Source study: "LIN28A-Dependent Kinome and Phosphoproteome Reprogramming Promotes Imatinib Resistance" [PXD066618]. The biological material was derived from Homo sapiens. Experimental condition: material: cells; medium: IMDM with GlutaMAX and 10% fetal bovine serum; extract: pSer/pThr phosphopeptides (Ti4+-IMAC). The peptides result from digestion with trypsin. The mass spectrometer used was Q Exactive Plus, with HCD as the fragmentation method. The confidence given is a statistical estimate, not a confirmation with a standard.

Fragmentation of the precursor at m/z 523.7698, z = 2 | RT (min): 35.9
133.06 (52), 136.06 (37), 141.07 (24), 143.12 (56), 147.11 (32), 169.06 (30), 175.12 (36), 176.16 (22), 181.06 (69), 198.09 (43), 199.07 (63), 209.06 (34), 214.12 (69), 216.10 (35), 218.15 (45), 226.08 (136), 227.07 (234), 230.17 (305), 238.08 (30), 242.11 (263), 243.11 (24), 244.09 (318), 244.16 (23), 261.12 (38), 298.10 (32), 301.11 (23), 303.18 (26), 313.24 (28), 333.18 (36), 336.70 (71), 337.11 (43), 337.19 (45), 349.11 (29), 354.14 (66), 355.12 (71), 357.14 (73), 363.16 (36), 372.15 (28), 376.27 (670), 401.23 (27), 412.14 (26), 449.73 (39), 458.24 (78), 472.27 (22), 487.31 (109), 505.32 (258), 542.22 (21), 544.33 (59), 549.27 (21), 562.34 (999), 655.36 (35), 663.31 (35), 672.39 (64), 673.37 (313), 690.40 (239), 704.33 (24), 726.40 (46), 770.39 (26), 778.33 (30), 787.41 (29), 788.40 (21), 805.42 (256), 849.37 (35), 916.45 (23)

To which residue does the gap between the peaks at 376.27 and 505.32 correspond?
The difference is 129.05, which corresponds to glutamate (E), residue mass 129.04.

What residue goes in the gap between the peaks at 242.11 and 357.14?
A residue mass of 115.03, that of aspartate (D), matches the observed gap of 115.03.

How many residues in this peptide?
Number of residues: 7.

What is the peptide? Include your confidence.
(ac)-AQDQGEK(tmt)
Match confidence: confident, 99%

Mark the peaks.
- 214.12: a2
- 216.10: internal-QD-CO
- 230.17: tag ion
- 242.11: b2
- 244.09: internal-QD
- 301.11: internal-DQG
- 336.70: y4-H2O++
- 337.19: y4-NH3++
- 357.14: b3
- 372.15: internal-QDQ
- 376.27: y1
- 458.24: y6-H2O++
- 487.31: y2-H2O
- 505.32: y2
- 542.22: b5
- 544.33: y3-H2O
- 562.34: y3
- 672.39: y4-H2O
- 673.37: y4-NH3
- 690.40: y4
- 787.41: y5-H2O
- 788.40: y5-NH3
- 805.42: y5
- 916.45: y6-NH3